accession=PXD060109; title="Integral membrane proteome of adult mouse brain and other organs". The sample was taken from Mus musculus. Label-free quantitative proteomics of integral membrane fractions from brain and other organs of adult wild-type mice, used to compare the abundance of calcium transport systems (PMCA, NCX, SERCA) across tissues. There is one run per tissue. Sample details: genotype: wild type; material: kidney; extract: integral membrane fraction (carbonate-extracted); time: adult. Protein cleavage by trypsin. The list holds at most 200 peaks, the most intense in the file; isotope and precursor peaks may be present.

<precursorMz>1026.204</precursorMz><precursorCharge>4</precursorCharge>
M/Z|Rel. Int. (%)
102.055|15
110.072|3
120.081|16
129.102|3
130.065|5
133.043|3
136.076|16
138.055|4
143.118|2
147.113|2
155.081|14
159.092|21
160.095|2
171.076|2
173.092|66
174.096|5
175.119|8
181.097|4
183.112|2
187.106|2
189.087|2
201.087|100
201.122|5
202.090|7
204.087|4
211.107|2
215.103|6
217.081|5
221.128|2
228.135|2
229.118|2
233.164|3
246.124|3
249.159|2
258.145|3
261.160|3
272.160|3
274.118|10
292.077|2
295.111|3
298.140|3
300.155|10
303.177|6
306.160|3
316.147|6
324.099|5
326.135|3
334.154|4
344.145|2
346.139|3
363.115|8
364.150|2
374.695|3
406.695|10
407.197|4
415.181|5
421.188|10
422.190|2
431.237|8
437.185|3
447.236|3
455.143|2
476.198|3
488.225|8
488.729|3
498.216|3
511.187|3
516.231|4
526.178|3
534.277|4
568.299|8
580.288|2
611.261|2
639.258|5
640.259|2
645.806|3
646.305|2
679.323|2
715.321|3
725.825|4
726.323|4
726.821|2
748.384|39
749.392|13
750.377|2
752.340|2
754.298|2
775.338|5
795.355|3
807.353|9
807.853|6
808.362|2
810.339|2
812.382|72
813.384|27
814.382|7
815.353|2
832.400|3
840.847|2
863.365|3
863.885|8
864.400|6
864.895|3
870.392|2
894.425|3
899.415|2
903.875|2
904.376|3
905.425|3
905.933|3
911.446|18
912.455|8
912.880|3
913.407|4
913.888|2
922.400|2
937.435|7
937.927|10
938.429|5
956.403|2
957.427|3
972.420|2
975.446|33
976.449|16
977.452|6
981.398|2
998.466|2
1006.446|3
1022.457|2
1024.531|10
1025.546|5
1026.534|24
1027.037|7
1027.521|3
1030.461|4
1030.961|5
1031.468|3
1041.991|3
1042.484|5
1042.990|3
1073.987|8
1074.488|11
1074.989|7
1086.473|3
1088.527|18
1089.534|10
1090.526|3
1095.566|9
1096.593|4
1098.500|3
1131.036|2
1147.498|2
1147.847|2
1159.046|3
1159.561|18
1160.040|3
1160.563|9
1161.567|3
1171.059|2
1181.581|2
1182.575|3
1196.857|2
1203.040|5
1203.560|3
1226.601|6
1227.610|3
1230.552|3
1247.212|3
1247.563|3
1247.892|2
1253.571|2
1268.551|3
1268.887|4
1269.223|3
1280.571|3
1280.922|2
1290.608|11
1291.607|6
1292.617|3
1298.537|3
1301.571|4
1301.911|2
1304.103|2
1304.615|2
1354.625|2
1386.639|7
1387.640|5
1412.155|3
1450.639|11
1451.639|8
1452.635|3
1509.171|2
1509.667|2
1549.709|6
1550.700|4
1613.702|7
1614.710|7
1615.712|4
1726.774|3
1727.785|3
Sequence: AEVDTFM[Oxidation]FEGHDTTTSGISWFLYC[Carbamidomethyl]MALYPM[Oxidation]HQQR - 99%
Formula: C182H261N45O56S4
Calculated monoisotopic mass: 4100.7842 Da
Explained intensity: 79%
Bonds covered: 22 of 33
From protein: Cytochrome P450 4B1 (Cyp4b1, Q64462)
Assignments:
175.119,y1
303.177,y2
431.237,y3
568.299,y4
715.321,y5
812.382,y6
406.695,y6^2+
975.446,y7
488.225,y7^2+
1088.527,y8
1159.561,y9
580.288,y9^2+
1290.608,y10
645.806,y10^2+
1450.639,y11
725.825,y11^2+
1613.702,y12
807.353,y12^2+
1726.774,y13
863.885,y13^2+
937.435,y14^2+
1030.461,y15^2+
1073.987,y16^2+
1159.046,y18^2+
201.087,b2
300.155,b3
415.181,b4
516.231,b5
810.339,b7
748.384,y6-CH4SO
795.355,y6-NH3
374.695,y6-CH4SO^2+
911.446,y7-CH4SO
1024.531,y8-CH4SO
1095.566,y9-CH4SO
1226.601,y10-CH4SO
1386.639,y11-CH4SO
1549.709,y12-CH4SO
905.425,y14-CH4SO^2+
998.466,y15-CH4SO^2+
1041.991,y16-CH4SO^2+
498.216,b5-H2O
840.847,b15-H2O^2+
912.880,b17-H2O^2+
173.092,a2
272.160,a3
171.076,TS-H2O internal
183.112,IS-H2O internal
187.106,VD-CO internal
189.087,TS internal
201.122,IS internal
211.107,EV-H2O internal
215.103,VD internal
217.081,DT internal
229.118,EV internal
233.164,FL-CO internal
246.124,SW-CO internal
258.145,SGI internal
261.160,FL internal
274.118,SW internal
292.077,C[Carbamidomethyl]M internal
295.111,FM[Oxidation] internal
298.140,VDT-H2O internal
306.160,WF-CO internal
316.147,VDT internal
324.099,YC[Carbamidomethyl] internal
326.135,EVD-H2O internal
334.154,WF internal
344.145,EVD internal
346.139,DTF-H2O internal
363.115,C[Carbamidomethyl]MA internal
364.150,DTF internal
421.188,SWF internal
437.185,LYC[Carbamidomethyl] internal
447.236,WFL internal
455.143,YC[Carbamidomethyl]M internal
476.198,C[Carbamidomethyl]MAL internal
511.187,DTFM[Oxidation] internal
526.178,YC[Carbamidomethyl]MA internal
102.055,E immonium
110.072,H immonium
120.081,F immonium
133.043,C(cam) immonium
136.076,Y immonium
159.092,W immonium
160.095,W immonium isotope
174.096,a2 isotope
202.090,b2 isotope
407.197,y6^2+ isotope
422.190,SWF internal isotope
488.729,y7^2+ isotope
646.305,y10^2+ isotope
726.323,y11^2+ isotope
726.821,y11^2+ 2nd isotope
749.392,y6-CH4SO isotope
807.853,y12^2+ isotope
808.362,y12^2+ 2nd isotope
813.384,y6 isotope
814.382,y6 2nd isotope
905.933,y14-CH4SO^2+ isotope
912.455,y7-CH4SO isotope
976.449,y7 isotope
977.452,y7 2nd isotope
1030.961,y15^2+ isotope
1031.468,y15^2+ 2nd isotope
1042.484,y16-CH4SO^2+ isotope
1042.990,y16-CH4SO^2+ 2nd isotope
1074.488,y16^2+ isotope
1074.989,y16^2+ 2nd isotope
1089.534,y8 isotope
1160.563,y9 isotope
1161.567,y9 2nd isotope
1227.610,y10-CH4SO isotope
1291.607,y10 isotope
1292.617,y10 2nd isotope
1387.640,y11-CH4SO isotope
1451.639,y11 isotope
1452.635,y11 2nd isotope
1550.700,y12-CH4SO isotope
1614.710,y12 isotope
1615.712,y12 2nd isotope
1727.785,y13 isotope